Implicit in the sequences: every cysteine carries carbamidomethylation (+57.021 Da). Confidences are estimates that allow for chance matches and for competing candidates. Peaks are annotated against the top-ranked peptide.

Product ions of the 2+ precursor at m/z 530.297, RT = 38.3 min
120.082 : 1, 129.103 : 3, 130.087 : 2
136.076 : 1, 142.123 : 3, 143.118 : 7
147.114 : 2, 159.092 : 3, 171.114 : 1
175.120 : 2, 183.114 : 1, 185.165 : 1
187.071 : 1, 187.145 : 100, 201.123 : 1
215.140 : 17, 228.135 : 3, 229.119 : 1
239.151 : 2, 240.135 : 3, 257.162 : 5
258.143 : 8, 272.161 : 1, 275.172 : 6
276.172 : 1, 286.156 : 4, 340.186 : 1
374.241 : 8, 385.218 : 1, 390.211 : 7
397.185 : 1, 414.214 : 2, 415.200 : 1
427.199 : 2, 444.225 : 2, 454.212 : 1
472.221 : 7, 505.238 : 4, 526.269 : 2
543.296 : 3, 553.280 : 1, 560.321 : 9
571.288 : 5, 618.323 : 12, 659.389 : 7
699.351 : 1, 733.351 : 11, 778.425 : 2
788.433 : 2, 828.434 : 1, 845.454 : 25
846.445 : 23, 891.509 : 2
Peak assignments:
147.11 y1+ +K
275.17 y2+ +Q
374.24 y3+ +V
560.32 y4+ +W
659.39 y5+ +V
788.43 y6+ +E
845.45 y7+ +G
215.14 b2+ +TL
272.16 b3+ +G
129.10 y1-H2O+
130.09 y1-NH3+
257.16 y2-H2O+
258.14 y2-NH3+
543.30 y4-NH3+
828.43 y7-NH3+
187.15 a2+
143.12 LG-CO internal
171.11 LG internal
187.07 GE internal
201.12 EV-CO internal
228.14 VQ internal
229.12 EV internal
286.16 VW internal
397.19 EVW-H2O internal
414.21 WVQ internal
415.20 EVW internal
472.22 GEVW internal
159.09 immonium W
What it could be:
1) TLGEVWVQK (confidence 99%)
PTMs: none
Share of listed intensity explained: 72%
Taxon: Homo sapiens
Residues whose order the peaks leave open: T1-L2

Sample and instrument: This one is from Homo sapiens. MS/MS fragmentation: HCD.